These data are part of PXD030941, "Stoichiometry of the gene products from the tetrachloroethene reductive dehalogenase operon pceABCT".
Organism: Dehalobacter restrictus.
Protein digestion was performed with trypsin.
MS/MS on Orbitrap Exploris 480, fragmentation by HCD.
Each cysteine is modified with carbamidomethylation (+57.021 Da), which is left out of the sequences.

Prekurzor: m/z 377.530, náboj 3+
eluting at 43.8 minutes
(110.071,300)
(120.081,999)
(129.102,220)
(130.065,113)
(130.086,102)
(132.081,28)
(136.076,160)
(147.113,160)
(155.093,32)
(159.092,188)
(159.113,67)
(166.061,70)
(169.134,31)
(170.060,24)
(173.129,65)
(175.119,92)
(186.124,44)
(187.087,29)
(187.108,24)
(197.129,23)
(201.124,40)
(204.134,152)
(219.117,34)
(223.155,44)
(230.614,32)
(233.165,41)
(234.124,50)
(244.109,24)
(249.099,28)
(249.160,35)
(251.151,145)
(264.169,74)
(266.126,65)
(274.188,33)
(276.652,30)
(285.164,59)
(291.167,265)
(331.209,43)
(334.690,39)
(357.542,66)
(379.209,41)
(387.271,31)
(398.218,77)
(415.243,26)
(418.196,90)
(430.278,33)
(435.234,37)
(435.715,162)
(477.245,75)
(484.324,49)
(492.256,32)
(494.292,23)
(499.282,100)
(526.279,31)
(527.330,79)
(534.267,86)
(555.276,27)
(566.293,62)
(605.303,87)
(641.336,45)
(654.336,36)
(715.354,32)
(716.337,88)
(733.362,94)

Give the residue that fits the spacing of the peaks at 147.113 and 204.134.
Gap of 57.021 observed, consistent with residue mass 57.021 for glycine (G).

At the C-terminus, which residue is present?
Lysine, symbol K.

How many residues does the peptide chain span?
The peptide has 10 residues.

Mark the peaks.
y1 +K: 147.113
y2 +G: 204.134
y3 +S: 291.167
y4 +W: 477.245
y5 +G: 534.267
y6 +A: 605.303
y7 +Q: 733.362
y8^2 +H: 435.715
y9^2 +L: 492.256
b3 +FLH: 398.218
b4 +Q: 526.279
b6 +AG: 654.336
y1-H2O: 129.102
y1-NH3: 130.086
y2-H2O: 186.124
y2-NH3: 187.108
y4-NH3^2: 230.614
y7-H2O: 715.354
y7-NH3: 716.337
a2: 233.165
int(LH-CO): 223.155
int(GW): 244.109
int(LH): 251.151
int(HQ): 266.126
int(LHQ): 379.209
imm H: 110.071
imm F: 120.081
imm W: 159.092

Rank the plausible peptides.
FLHQAGWSGK
Probability: 99%
Alternative assignments: none

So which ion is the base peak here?
m/z 120.081: imm F, the immonium ion of phenylalanine.

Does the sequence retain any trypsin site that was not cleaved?
There are none.

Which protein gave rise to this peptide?
AMMECR1 domain-containing protein (Q6EXA5), residues 121 to 130; the same sequence is also encoded elsewhere (other genes: 1).